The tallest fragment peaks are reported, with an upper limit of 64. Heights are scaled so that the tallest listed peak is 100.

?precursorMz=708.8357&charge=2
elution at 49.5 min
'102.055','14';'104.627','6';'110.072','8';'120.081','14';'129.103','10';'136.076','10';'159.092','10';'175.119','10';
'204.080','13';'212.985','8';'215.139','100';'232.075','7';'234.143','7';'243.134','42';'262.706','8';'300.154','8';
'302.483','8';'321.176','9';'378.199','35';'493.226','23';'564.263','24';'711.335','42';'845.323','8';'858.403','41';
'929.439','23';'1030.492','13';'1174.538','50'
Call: LEGSTAFFADGSSK
Confidence: 99%
Lower-ranked matches: none in contention
Modified residues: none | Error: -0.0 ppm | Explained intensity: 83% | Cleavages seen: 11 of 13 | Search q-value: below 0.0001 | Observed mass: 1415.657 Da | Residues whose order the peaks leave open: L1-E2, S13-K14
Fragment ions:
ion	m/z
immonium E	102.055
immonium F	120.081
y1-H2O	129.103
a2	215.139
y2	234.143
b2	243.134
b3	300.154
y3	321.176
y4	378.199
y5	493.226
y6	564.263
y7	711.335
y8	858.403
y9	929.439
y10	1030.492
y12	1174.538

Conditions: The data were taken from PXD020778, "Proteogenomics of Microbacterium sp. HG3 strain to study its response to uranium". Organism of origin: Microbacterium sp. Conditions of this sample: strain: HG3. Proteolytic enzyme: trypsin. The mass spectrometer used for acquisition was Q Exactive HF.